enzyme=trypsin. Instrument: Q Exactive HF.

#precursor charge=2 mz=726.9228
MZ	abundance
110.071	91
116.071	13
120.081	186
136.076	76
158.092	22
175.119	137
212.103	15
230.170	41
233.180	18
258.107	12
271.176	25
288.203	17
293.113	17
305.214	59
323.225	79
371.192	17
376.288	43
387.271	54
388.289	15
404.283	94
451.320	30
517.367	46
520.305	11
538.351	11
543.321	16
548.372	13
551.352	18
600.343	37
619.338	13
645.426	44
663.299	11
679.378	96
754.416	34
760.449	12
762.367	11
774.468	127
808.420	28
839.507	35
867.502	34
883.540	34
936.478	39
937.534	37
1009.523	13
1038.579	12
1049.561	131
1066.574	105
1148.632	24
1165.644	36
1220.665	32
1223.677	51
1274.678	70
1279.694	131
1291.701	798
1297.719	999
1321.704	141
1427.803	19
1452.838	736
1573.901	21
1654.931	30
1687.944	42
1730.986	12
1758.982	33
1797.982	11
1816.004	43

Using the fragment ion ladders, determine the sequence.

The neutral mass calculated from the precursor m/z 726.9228 and charge 2+ is 1451.831 Da.

y ions in order from the C-terminus, measured from water plus a proton (19.018):
y1 175.119: +156.101 = R
y2 288.203: +113.084 = L/I
y3 387.271: +99.068 = V
y5 679.378: +292.107 = a gap (could be E + Y, in either order)
y6 808.420: +129.042 = E
y7 936.478: +128.058 = Q
y8 1049.561: +113.083 = L/I
What remains between the final y ion and the whole peptide (MH+)? 403.28 = V with the terminal +304.21

b-ion ladder, read starting at the N-terminus, from a single proton (1.007):
b1 404.283: +403.276 = V with the terminal +304.21
b2 517.367: +113.084 = L/I
b3 645.426: +128.059 = Q
b4 774.468: +129.042 = E
b5 937.534: +163.066 = Y
b6 1066.574: +129.040 = E
b7 1165.644: +99.070 = V
(MH+ - H2O) less the final b ion: 269.18 = a gap (could be L/I + R, in either order)

The matching peptide is [TMTpro]-VLQEYEVLR; 1451.831 Da is its calculated mass. The masses do not tell L from I, so that choice is not read from the ladders.

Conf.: near certain, 99%
Fragment assignments: 1452.838 -> precursor+, 175.119 -> y1+, 1049.561 -> y8+, 774.468 -> b4+, 1066.574 -> b6+, 679.378 -> y5+, 404.283 -> b1+, 136.076 -> imm Y, 305.214 -> intact tag, 387.271 -> y3+, 517.367 -> b2+, 645.426 -> b3+, 376.288 -> a1+, 936.478 -> y7+, 937.534 -> b5+, 1165.644 -> b7+, 808.420 -> y6+, 271.176 -> y2-NH3+, 158.092 -> y1-NH3+, 288.203 -> y2+, 371.192 -> internal-LQE, 1038.579 -> a6+